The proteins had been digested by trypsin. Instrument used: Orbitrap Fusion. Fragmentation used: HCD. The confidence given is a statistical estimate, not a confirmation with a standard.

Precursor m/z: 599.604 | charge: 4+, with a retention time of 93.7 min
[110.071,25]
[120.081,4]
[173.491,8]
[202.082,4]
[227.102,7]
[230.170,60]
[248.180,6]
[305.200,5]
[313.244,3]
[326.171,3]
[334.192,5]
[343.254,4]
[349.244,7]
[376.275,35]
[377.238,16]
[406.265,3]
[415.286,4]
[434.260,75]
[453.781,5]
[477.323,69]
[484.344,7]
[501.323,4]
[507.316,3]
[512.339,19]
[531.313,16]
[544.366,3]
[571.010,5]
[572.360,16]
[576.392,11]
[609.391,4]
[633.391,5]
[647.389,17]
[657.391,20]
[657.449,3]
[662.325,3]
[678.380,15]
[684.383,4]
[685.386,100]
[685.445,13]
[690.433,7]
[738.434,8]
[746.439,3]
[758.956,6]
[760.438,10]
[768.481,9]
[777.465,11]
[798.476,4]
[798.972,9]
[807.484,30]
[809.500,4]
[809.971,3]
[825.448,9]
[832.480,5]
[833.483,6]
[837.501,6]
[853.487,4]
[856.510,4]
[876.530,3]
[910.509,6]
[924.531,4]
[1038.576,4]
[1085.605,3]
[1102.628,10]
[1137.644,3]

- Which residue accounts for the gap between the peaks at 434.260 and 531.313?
  The peaks are 97.053 apart, matching proline (P) with residue mass 97.053.

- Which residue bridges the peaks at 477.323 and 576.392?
  A residue mass of 99.068, that of valine (V), matches the observed gap of 99.069.

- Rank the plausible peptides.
  (+229.16)-FGPPGPPGK(+229.16)PEVSNVTK(+229.16)
Confidence: very strong

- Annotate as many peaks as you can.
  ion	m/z
Imm-F	120.081
int. SN	202.082
int. PE	227.102
whole tag	230.170
int. PEV	326.171
a1	349.244
y1	376.275
b1	377.238
a2	406.265
int. GK(+229.16)	415.286
b2	434.260
y2	477.323
int. PGK(+229.16)	512.339
b3	531.313
y12^3	571.010
y3	576.392
int. PPGK(+229.16)	609.391
b9^2	647.389
a5	657.391
b5	685.386
y4	690.433
int. PGK(+229.16)PE	738.434
y10^2	758.956
b11^2	760.438
y5	777.465
y11-18^2	798.476
y11-17^2	798.972
y11^2	807.484
b12^2	809.971
int. PGK(+229.16)PEV	837.501
b13^2	853.487
y6	876.530
b14^2	910.509
y14-17^2	924.531
y8-17	1085.605
y8	1102.628
Probable second peptide in the scan: (+229.16)-LTGAIM(+15.99)HFGNMK(+229.16) (3+, m/z 598.67): b3 501.323, y2 507.316, b4 572.360, y4 678.380, b5 685.445, y5 825.448, b6 832.480